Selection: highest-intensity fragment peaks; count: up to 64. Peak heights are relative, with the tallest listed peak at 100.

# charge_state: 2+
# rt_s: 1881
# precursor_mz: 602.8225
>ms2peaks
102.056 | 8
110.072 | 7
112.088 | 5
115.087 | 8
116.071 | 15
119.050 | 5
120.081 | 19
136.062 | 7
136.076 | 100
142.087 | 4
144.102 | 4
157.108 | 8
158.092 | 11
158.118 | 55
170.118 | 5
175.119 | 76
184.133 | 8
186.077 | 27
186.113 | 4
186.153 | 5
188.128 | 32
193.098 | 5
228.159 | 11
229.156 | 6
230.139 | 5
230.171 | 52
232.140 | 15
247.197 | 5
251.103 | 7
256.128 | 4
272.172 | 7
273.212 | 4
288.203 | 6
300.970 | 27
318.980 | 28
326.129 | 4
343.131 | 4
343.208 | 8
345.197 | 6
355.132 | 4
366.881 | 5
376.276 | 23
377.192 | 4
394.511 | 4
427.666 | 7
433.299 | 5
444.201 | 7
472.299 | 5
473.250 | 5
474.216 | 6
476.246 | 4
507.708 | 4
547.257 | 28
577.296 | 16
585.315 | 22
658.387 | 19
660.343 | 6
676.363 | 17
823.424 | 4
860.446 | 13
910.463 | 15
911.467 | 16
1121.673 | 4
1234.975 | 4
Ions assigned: 175.119 -> y1+, 230.171 -> tag ion, 547.257 -> b3+, 658.387 -> y5+, 860.446 -> y7+, 158.092 -> y1-NH3+, 102.056 -> Imm-E, 157.108 -> y1-H2O+, 288.203 -> y2+, 660.343 -> b4+, 345.197 -> b1+, 112.088 -> Imm-R-NH3
Best match: (tmt)-DSDIEQLR
Reliability: near certain, 98%
Share of listed intensity explained: 28%
Bond coverage: 5 of 7
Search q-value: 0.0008
Neutral mass: 1203.630 Da

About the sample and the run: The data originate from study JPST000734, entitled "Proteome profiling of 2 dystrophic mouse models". Sample organism: Mus musculus. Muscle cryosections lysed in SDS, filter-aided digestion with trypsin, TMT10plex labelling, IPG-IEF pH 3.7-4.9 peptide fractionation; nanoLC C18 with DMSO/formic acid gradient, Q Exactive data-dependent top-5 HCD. Peptides were produced with trypsin as the protease. Measured on Q Exactive (HCD).